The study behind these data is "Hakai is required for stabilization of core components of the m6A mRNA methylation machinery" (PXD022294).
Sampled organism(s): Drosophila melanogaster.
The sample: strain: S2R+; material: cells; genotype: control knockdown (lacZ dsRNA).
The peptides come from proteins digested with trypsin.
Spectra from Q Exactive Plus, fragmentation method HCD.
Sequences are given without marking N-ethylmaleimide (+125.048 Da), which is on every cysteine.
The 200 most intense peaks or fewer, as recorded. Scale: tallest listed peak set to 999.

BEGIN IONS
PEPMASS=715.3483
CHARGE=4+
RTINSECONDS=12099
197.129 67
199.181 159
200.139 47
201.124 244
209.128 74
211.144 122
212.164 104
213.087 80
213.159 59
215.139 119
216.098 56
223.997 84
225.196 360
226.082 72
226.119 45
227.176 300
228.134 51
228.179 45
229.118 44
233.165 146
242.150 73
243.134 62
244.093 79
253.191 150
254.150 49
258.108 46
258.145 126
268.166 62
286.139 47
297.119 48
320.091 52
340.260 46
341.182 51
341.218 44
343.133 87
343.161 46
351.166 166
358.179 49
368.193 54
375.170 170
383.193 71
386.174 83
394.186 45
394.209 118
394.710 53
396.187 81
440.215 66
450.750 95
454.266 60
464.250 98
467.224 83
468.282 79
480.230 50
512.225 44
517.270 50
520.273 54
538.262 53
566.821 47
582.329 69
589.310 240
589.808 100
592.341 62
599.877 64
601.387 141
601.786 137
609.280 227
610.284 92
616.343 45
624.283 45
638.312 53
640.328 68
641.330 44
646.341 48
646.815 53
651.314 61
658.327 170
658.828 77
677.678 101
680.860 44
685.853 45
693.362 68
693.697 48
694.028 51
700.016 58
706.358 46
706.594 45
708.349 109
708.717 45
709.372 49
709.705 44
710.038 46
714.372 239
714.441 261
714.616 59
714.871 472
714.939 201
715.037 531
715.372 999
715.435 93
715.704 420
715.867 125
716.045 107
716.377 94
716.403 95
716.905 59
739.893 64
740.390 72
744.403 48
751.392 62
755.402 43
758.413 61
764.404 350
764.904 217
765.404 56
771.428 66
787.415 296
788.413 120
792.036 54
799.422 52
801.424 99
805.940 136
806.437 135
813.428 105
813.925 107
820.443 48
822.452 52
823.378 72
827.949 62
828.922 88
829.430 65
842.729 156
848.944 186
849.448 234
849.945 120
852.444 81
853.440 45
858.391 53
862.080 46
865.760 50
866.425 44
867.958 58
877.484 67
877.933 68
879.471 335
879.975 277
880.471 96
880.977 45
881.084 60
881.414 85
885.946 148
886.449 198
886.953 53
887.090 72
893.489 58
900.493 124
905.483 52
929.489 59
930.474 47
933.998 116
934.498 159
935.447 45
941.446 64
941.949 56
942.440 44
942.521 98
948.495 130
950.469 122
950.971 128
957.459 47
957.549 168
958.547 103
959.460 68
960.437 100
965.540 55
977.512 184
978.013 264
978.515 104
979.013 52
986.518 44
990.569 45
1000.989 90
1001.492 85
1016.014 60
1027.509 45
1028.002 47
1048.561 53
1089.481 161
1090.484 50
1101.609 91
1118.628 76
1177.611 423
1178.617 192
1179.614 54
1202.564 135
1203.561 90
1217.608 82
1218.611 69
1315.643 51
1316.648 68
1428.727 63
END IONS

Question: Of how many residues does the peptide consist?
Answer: It contains 25 residues.

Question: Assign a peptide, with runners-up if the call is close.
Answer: SLGPLGDM(+15.99)ATENEVILLEHDVPHCK
Conf.: 0.99

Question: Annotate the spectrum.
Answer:
ion	m/z
y12 2+	764.404
b2	201.124
y4	609.280
y12 2+ isotope	764.904
y14 2+ isotope	886.449
y10 2+	658.327
y2	375.170
y8	1089.481
y14 2+	885.946
y9 2+	601.786
y9	1202.564
y15 2+ isotope	950.971
b3	258.145
y15 2+	950.469
y5	708.349
y7	960.437
y4 isotope	610.284
y16 2+	1000.989
y9 isotope	1203.561
y13 2+	828.922
y16 2+ isotope	1001.492
b5	468.282
y10 2+ isotope	658.828
y6	823.378
internal-PLGD	383.193
b10	959.460
y10 isotope	1316.648
b7	640.328
y13 2+ isotope	829.430
b10-H2O	941.446
y11	1428.727
internal-LGP	268.166
y12 2+ 2nd isotope	765.404
y14 2+ 2nd isotope	886.953
internal-GDM(+15.99)	320.091
y10	1315.643
y8 isotope	1090.484
y17-H2O 2+ isotope	1028.002
internal-LGD	286.139
y11-NH3 2+	706.358
internal-NEV	343.161
internal-ILL	340.260
y17-H2O 2+	1027.509
b7 isotope	641.330
y3	512.225
y12-H2O 2+	755.402

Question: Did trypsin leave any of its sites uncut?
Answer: No missed cleavages.

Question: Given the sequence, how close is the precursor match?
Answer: Computed m/z 715.3479, giving +0.5 ppm error.

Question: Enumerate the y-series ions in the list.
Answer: y2, y3, y4, y5, y6, y7, y8, y9, y10, y11, y12, y13, y14, y15 and y16.

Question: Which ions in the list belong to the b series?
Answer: b2, b3, b5, b7 and b10.